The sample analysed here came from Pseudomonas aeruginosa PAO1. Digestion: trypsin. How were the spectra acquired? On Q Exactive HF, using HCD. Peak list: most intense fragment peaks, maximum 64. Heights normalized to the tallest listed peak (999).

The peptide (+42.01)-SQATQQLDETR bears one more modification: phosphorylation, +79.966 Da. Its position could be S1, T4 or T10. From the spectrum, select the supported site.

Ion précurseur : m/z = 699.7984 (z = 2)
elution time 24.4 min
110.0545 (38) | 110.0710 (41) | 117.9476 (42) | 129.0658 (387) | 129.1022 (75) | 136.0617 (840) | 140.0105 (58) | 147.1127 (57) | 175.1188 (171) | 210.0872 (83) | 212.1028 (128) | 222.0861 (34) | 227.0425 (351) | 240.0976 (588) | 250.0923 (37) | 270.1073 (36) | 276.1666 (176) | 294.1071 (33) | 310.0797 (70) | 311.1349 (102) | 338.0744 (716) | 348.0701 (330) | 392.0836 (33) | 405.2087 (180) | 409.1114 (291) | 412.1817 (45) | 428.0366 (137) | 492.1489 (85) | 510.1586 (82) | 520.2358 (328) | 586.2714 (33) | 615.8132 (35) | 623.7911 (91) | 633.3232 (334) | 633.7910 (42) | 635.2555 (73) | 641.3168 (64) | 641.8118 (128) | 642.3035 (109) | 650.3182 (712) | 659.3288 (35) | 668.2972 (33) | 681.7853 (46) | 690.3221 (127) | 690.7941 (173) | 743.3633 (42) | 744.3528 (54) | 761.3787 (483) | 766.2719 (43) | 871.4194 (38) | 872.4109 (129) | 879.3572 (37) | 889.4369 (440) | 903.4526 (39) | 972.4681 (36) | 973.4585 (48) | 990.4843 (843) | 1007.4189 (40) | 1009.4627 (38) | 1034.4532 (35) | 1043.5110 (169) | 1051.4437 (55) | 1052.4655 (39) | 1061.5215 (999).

When tested against b2 at 338.0744, y8 at 990.4843 and y9 at 1061.5215, the placement at S1 holds and the placement at T4 does not. S1, not T10, is consistent with b2 at 338.0744, y8 at 990.4843 and y9 at 1061.5215. The site turns out to be S1: (+42.01)-S(+79.97)QATQQLDETR.

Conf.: firm, 99%
Marked peaks:
- y1, 175.12
- b2-98, 240.10
- y2, 276.17
- a2, 310.08
- b3-98, 311.13
- b2, 338.07
- b3-17, 392.08
- y3, 405.21
- b3, 409.11
- b4-98, 412.18
- b4-18, 492.15
- b4, 510.16
- y4, 520.24
- y5, 633.32
- b6-98, 668.30
- precursor-18^2, 690.79
- y6-18, 743.36
- y6-17, 744.35
- y6, 761.38
- b6, 766.27
- y7-18, 871.42
- y7-17, 872.41
- b7, 879.36
- y7, 889.44
- y8-18, 972.47
- y8-17, 973.46
- y8, 990.48
- y9-18, 1043.51
- y9, 1061.52